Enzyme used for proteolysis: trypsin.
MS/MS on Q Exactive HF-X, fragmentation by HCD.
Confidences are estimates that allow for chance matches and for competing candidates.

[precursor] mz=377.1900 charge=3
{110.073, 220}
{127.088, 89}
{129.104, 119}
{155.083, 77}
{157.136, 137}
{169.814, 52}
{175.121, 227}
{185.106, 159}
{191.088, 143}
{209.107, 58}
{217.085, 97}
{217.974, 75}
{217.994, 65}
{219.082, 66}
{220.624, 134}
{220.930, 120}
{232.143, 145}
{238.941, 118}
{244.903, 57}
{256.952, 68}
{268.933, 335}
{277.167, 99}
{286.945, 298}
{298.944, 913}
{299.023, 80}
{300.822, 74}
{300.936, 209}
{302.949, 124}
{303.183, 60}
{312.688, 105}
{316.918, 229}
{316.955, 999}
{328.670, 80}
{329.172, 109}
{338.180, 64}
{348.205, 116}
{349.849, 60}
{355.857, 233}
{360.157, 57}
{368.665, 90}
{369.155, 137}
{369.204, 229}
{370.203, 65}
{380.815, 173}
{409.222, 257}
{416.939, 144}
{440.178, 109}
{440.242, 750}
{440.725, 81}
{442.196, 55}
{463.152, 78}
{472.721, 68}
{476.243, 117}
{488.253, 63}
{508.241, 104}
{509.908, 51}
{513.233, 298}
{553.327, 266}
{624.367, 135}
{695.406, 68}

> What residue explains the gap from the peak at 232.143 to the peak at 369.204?
It works out to 137.061, which fits histidine (H) (residue mass 137.059).

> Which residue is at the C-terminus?
Arginine, written R.

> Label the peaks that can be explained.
[(175.121, "y1 +R"), (232.143, "y2 +G"), (369.204, "y3 +H"), (185.106, "y3++"), (440.242, "y4 +A"), (220.624, "y4++"), (553.327, "y5 +I"), (277.167, "y5++"), (624.367, "y6 +A"), (312.688, "y6++"), (695.406, "y7 +A"), (348.205, "y7++"), (219.082, "b2 +M(ox)A"), (155.083, "b2-CH4SO"), (442.196, "b5-CH4SO"), (513.233, "b6-CH4SO"), (191.088, "a2"), (355.857, "precursor-CH4SO+++"), (110.073, "immonium H")]

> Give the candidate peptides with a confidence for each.
M(ox)ATDAAIAHGR
How sure: 99%

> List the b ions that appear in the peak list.
b2.

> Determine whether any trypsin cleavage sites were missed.
None.

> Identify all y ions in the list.
y1, y2, y3, y4, y5, y6 and y7.